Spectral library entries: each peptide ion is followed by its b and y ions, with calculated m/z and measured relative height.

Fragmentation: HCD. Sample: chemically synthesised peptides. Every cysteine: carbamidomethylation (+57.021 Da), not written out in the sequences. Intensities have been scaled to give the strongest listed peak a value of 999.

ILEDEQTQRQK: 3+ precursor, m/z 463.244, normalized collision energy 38
147.113 : 299 <y1>
227.175 : 110 <b2>
431.272 : 276 <y3>
459.244 : 148 <y7++>
516.757 : 304 <y8++>
559.331 : 452 <y4>
581.278 : 275 <y9++>
637.820 : 141 <y10++>
660.379 : 999 <y5>
788.437 : 547 <y6>
917.480 : 398 <y7>
1032.507 : 583 <y8>
1161.549 : 123 <y9>

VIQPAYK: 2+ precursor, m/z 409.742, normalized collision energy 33
147.113 : 378 <y1>
213.160 : 246 <b2>
310.176 : 387 <y2>
341.218 : 55 <b3>
381.213 : 254 <y3>
478.266 : 999 <y4>
606.325 : 120 <y5>
719.409 : 167 <y6>

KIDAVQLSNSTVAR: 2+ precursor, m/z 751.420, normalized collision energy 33
175.119 : 185 <y1>
242.186 : 113 <b2>
246.156 : 84 <y2>
345.224 : 43 <y3>
357.213 : 208 <b3>
428.250 : 127 <b4>
446.272 : 43 <y4>
488.265 : 13 <y9++>
527.319 : 205 <b5>
533.304 : 72 <y5>
647.347 : 134 <y6>
655.377 : 78 <b6>
687.373 : 12 <y13++>
734.379 : 628 <y7>
768.461 : 77 <b7>
847.463 : 559 <y8>
855.493 : 17 <b8>
969.536 : 12 <b9>
975.522 : 999 <y9>
1056.568 : 13 <b10>
1074.590 : 378 <y10>
1145.627 : 337 <y11>
1157.616 : 9 <b11>
1256.684 : 18 <b12>
1260.654 : 759 <y12>
1327.722 : 11 <b13>
1373.738 : 191 <y13>

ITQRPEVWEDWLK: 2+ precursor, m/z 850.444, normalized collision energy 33
147.113 : 253 <y1>
215.139 : 28 <b2>
260.197 : 230 <y2>
412.735 : 7 <b7++>
446.276 : 194 <y3>
499.299 : 103 <b4>
505.775 : 38 <b8++>
561.303 : 102 <y4>
570.296 : 35 <b9++>
627.809 : 98 <b10++>
690.346 : 38 <y5>
720.849 : 80 <b11++>
725.394 : 112 <b6>
743.378 : 7 <y11++>
777.391 : 24 <b12++>
793.902 : 35 <y12++>
824.462 : 181 <b7>
876.425 : 50 <y6>
975.493 : 19 <y7>
1010.542 : 111 <b8>
1139.584 : 161 <b9>
1201.589 : 77 <y9>
1254.611 : 999 <b10>
1440.691 : 253 <b11>
1485.749 : 8 <y11>
1553.775 : 155 <b12>

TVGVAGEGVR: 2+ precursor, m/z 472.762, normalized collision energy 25
175.119 : 71 <y1>
201.123 : 361 <b2>
258.145 : 150 <b3>
331.209 : 20 <y3>
357.213 : 55 <b4>
372.704 : 19 <y8++>
422.238 : 35 <y9++>
428.250 : 25 <b5>
517.273 : 159 <y5>
588.310 : 380 <y6>
687.378 : 70 <y7>
744.400 : 999 <y8>

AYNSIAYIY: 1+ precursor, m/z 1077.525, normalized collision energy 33
182.081 : 18 <y1>
235.108 : 999 <b2>
295.165 : 107 <y2>
349.151 : 497 <b3>
436.183 : 693 <b4>
458.229 : 18 <y3>
529.266 : 10 <y4>
549.267 : 212 <b5>
620.304 : 218 <b6>
783.367 : 57 <b7>